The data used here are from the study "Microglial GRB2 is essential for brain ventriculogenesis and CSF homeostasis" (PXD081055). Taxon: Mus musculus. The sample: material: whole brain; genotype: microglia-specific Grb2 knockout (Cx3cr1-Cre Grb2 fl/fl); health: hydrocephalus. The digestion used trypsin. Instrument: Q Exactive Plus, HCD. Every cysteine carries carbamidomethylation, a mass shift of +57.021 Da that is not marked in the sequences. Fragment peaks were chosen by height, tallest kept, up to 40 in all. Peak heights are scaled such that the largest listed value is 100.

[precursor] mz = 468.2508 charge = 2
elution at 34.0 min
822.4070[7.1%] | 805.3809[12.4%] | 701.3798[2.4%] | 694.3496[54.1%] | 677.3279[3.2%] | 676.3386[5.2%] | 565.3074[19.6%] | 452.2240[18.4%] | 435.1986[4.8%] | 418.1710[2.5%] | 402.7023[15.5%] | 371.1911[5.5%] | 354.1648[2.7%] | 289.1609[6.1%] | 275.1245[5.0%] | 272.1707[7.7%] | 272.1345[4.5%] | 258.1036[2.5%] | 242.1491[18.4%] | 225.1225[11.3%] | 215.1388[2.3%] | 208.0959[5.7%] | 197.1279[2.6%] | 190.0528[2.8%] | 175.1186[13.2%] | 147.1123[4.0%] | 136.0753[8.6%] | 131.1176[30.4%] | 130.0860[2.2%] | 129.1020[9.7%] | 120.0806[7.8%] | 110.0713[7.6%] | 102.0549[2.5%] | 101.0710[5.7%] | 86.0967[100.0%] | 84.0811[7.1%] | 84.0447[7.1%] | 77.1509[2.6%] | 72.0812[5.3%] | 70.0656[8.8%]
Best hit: LQEIYNR [confident]
Monoisotopic mass: 934.4872 Da
Precursor mass error: -0.2 ppm
Protein match: Rho guanine nucleotide exchange factor 2 (Arhgef2, Q60875)
Position in protein: 443-449
Organism: Mus musculus
Observed mass: 934.487 Da
Order not fixed by the main ion series: none
Fragment matches: 84.0447 (imm(E-H2O)), 86.0967 (imm(L/I)), 101.0710 (imm(Q)), 102.0549 (imm(E)), 136.0753 (imm(Y)), 175.1186 (y1), 225.1225 (b2-NH3), 242.1491 (b2), 272.1345 (y2-NH3), 289.1609 (y2), 354.1648 (b3-NH3), 371.1911 (b3), 402.7023 (y6-H2O++), 435.1986 (y3-NH3), 452.2240 (y3), 565.3074 (y4), 676.3386 (y5-H2O), 677.3279 (y5-NH3), 694.3496 (y5), 805.3809 (y6-NH3), 822.4070 (y6)